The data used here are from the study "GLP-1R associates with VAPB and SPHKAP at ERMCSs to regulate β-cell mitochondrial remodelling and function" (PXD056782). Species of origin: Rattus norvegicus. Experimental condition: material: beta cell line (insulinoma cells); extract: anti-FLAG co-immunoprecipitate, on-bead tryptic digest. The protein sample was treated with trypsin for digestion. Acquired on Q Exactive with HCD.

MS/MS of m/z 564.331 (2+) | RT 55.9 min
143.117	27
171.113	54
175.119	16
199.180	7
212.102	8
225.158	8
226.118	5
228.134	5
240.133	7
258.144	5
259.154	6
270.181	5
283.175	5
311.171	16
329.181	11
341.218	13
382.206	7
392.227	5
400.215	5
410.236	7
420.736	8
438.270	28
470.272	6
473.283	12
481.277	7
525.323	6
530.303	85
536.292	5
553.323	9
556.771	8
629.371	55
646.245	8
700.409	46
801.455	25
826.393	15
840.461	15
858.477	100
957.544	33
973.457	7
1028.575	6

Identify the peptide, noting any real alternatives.
VAVGTAVGGAGLR (confidence 0.99)

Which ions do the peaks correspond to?
* 143.117 = a2
* 171.113 = b2
* 175.119 = y1
* 228.134 = AVG internal
* 240.133 = VGT-H2O internal
* 258.144 = VGT internal
* 270.181 = b3
* 329.181 = AVGT internal
* 392.227 = y9-H2O 2+
* 410.236 = b5-H2O
* 420.736 = y10-H2O 2+
* 470.272 = y11-H2O 2+
* 473.283 = y5
* 481.277 = b6-H2O
* 530.303 = y6
* 629.371 = y7
* 700.409 = y8
* 801.455 = y9
* 840.461 = b11
* 858.477 = y10
* 957.544 = y11
* 1028.575 = y12

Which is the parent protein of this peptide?
Synaptotagmin-5 (Syt5, P47861), residues 343 to 355.

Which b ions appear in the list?
b2, b3 and b11.

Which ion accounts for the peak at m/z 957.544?
The annotation at m/z 957.544 is y11, which stands for the last 11 residues (VGTAVGGAGLR), charge 1+.